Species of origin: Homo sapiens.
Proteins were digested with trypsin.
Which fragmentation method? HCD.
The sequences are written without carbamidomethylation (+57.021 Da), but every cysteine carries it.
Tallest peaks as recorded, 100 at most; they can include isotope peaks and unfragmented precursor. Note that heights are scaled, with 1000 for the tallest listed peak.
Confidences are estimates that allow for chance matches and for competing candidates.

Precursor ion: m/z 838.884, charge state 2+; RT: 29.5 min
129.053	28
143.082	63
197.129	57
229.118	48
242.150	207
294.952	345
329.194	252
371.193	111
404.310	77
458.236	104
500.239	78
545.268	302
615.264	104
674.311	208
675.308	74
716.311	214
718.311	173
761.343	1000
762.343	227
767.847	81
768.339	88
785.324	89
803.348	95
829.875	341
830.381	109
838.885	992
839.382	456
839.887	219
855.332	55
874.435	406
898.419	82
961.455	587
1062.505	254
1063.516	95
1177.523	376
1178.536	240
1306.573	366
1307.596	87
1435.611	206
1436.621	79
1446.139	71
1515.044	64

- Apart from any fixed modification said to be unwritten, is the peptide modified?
  The answer is no.

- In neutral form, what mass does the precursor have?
  Evaluating 2 × (m/z − 1.00728) gives 1675.753 Da.

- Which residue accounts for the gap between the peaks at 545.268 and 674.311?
  They sit 129.043 apart, and that matches glutamate (E) (residue mass 129.043).

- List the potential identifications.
  AAVEEDTSLSESEGPR
Conf.: very high, 99%

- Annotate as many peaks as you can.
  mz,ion
143.082,b2+
229.118,int(VE)
242.150,b3+
329.194,y3+
371.193,b4+
458.236,y4+
500.239,b5+
545.268,y5+
615.264,b6+
674.311,y6+
716.311,b7+
718.311,y13++
761.343,y7+
762.343,y7+ isotope
767.847,y14++
785.324,b8-H2O+
803.348,b8+
829.875,prec-H2O++
830.381,prec-H2O++ isotope
838.885,prec++
839.382,prec++ isotope
839.887,prec++ 2nd isotope
874.435,y8+
898.419,b9-H2O+
961.455,y9+
1062.505,y10+
1063.516,y10+ isotope
1177.523,y11+
1178.536,y11+ isotope
1306.573,y12+
1435.611,y13+
1436.621,y13+ isotope

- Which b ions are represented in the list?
  b2, b3, b4, b5, b6, b7 and b8.

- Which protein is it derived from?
  Non-homologous end joining factor IFFO1 (IFFO1, Q0D2I5), residues 370 to 385.

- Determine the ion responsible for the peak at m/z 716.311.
  What appears at m/z 716.311 is b7+, namely the first 7 residues (AAVEEDT), charge 1+.